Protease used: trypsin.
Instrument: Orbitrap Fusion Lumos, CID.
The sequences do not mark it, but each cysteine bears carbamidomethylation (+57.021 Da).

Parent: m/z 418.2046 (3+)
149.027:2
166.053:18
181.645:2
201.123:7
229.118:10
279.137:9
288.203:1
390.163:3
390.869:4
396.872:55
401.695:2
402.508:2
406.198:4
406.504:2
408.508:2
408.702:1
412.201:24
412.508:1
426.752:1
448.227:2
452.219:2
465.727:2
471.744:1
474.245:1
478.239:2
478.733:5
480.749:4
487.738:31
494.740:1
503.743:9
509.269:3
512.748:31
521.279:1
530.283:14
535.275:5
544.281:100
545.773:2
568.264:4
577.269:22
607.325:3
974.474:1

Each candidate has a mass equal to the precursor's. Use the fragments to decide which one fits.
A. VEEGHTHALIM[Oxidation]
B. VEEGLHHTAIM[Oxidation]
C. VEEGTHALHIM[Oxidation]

Selected: B, VEEGLHHTAIM[Oxidation]. Totals of matched b and y ions: 9 for A, 11 for B and 9 for C.

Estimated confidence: 0.99
Annotation:
mz,ion
166.053,y1+
201.123,a2+
229.118,b2+
279.137,y2+
396.872,precursor-CH4SO+++
401.695,b7++
412.201,precursor-H2O+++
448.227,y8++
452.219,b8++
478.733,b9-H2O++
480.749,y9-CH4SO++
487.738,b9++
503.743,y9-H2O++
512.748,y9++
535.275,b10-H2O++
544.281,b10++
568.264,y10-H2O++
577.269,y10++
974.474,b9+